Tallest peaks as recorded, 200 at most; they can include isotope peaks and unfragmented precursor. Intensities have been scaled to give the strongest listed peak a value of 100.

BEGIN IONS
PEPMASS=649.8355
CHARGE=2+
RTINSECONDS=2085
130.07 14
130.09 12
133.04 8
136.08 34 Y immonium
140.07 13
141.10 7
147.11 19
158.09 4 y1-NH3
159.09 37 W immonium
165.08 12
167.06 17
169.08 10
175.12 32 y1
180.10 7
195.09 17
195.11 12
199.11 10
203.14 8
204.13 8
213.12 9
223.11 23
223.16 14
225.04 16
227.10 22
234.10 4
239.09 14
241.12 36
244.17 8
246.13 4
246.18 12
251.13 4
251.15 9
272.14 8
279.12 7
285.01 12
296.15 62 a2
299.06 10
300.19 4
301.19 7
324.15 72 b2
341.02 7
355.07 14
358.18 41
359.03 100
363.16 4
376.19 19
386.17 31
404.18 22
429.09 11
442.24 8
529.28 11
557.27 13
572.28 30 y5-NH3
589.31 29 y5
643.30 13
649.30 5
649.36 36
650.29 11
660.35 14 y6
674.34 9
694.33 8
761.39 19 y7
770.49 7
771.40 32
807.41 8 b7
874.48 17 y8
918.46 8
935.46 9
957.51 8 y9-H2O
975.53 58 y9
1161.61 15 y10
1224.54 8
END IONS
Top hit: HWTLTAPPGYR 0.99
Modifications: none
Precursor mass error: -0.2 ppm
Explained intensity: 35%
Cleavages seen: 8 of 10
From protein: Complement C1s subcomponent (MASP2, F6YAM5)
Position in protein: 46-56
Protein's organism: Equus caballus
Measured neutral mass: 1297.656 Da

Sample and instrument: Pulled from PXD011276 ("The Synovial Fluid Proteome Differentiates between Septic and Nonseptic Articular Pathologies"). Species sampled: Equus caballus. Recorded for this sample: material: synovial fluid; health: osteoarthritis; extract: ProteoMiner low-abundance protein enrichment, on-bead tryptic digest. Cleavage enzyme: trypsin. Data were collected on Q Exactive.